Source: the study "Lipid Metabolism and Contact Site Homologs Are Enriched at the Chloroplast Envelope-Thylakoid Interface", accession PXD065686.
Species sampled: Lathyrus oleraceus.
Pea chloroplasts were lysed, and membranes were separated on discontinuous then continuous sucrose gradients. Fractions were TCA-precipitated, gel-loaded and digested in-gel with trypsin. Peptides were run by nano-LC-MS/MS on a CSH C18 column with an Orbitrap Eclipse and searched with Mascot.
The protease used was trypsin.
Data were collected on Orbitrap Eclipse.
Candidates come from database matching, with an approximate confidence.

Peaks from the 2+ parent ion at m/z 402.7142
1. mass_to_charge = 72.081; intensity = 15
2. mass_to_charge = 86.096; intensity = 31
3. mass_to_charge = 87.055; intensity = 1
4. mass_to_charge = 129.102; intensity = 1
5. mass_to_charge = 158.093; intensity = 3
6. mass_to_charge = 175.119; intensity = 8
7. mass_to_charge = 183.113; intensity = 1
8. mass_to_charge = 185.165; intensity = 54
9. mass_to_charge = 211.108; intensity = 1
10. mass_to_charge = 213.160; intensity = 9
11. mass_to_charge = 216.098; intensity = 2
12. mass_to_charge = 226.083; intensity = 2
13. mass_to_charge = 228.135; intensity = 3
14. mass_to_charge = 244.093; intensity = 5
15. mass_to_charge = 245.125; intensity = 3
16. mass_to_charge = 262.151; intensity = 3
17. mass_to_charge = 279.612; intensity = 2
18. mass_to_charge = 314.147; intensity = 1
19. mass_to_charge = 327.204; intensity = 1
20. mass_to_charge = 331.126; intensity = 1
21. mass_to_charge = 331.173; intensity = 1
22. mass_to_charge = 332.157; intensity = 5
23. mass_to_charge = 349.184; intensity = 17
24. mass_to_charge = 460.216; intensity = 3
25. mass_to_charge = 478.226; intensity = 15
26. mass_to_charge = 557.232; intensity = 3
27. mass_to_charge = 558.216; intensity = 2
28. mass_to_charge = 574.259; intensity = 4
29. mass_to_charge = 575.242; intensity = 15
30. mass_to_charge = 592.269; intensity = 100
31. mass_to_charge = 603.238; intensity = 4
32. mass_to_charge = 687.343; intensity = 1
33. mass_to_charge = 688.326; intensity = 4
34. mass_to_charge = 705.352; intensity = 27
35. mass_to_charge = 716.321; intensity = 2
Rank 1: VLNESSR - 0.99
PTMs: none | Elemental formula: C32H57N11O13 | Calculated monoisotopic mass: 803.4137 Da | Precursor mass error: +0.1 ppm | Intensity explained: 95% | Backbone bonds with an ion: 6 of 6 | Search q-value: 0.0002 | Protein's organism: Pisum sativum | Measured neutral mass: 803.414 Da
Fragment ions: Imm-V = 72.08, Imm-L/I = 86.10, Imm-N = 87.06, y_1-NH3 = 158.09, y_1 = 175.12, a_2 = 185.17, b_2 = 213.16, internal NE-CO = 216.10, internal NE-H2O = 226.08, internal LN = 228.14, internal NE = 244.09, y_2-NH3 = 245.13, y_2 = 262.15, b_3 = 327.20, internal NES = 331.13, y_3-H2O = 331.17, y_3-NH3 = 332.16, y_3 = 349.18, y_4-H2O = 460.22, y_4 = 478.23, y_5-H2O = 574.26, y_5-NH3 = 575.24, y_5 = 592.27, y_6-H2O = 687.34, y_6-NH3 = 688.33, y_6 = 705.35